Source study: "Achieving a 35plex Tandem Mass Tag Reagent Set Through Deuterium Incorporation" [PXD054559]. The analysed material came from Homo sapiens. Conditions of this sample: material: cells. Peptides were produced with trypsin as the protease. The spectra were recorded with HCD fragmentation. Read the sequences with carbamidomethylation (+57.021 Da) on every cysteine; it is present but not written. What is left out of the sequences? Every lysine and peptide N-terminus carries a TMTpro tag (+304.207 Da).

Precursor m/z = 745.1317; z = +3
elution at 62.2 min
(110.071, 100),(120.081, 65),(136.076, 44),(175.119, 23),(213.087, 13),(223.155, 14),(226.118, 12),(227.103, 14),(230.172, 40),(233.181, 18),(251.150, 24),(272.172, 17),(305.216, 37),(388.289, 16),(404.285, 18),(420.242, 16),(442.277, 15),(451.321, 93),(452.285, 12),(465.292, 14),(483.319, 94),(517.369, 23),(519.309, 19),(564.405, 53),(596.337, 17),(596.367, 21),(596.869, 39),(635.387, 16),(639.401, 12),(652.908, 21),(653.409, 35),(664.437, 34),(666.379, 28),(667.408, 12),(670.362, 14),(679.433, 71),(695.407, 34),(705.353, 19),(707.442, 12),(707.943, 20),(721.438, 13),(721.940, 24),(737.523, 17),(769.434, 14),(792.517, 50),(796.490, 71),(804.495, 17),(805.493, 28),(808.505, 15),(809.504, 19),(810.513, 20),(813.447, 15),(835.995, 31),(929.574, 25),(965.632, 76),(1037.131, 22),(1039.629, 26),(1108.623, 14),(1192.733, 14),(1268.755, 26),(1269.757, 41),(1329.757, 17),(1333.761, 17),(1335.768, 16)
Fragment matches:
* 451.321 = y1 +K
* 564.405 = y2 +I
* 679.433 = y3 +D
* 792.517 = y4 +L
* 929.574 = y5 +H
* 465.292 = y5++
* 1268.755 = y8 +PEL
* 737.523 = b1 +K
* 965.632 = b3 +LD
* 483.319 = b3++
* 596.367 = b5++ +PE
* 652.908 = b6++ +L
* 721.438 = b7++ +H
* 110.071 = immonium H
* 305.216 = whole tag
Interpretation: KLDPELHLDIK
Confidence: very high, 99%
PTMs: only the fixed ones | Formula: C84[13C]21H176N18[15N]6O27 | Share of listed intensity explained: 39% | Source protein: Interleukin enhancer-binding factor 2 (ILF2, Q12905) | Taxon: Homo sapiens